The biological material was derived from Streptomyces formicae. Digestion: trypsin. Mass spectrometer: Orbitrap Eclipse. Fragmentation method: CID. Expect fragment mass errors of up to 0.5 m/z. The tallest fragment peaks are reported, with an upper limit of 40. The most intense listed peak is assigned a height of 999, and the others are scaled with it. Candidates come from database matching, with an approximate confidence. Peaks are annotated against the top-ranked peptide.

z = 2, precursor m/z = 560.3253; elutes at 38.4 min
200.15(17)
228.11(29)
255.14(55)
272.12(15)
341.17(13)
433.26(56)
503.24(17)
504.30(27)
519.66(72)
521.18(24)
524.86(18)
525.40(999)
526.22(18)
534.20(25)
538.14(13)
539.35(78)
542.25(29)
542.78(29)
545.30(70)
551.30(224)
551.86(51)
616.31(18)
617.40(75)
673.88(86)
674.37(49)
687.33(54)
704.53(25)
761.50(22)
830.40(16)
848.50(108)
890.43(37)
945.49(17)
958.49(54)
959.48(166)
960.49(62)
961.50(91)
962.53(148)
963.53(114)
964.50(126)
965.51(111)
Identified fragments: y2-NH3 = 255.14; y2 = 272.12; b1 = 433.26; b2 = 504.30; precursor-H2O++ = 551.30; b3 = 617.40; b4 = 704.53; b5 = 761.50; b6 = 848.50; b7 = 945.49
Assignment: [+304.2071]-QALSGSPR
Posterior probability: 0.99
Modified residues: a TMTpro tag on the N-terminus
Monoisotopic mass: 1118.6369 Da
Error: -0.7 ppm
Cleavages seen: 7 of 7
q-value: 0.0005
Species: Streptomyces formicae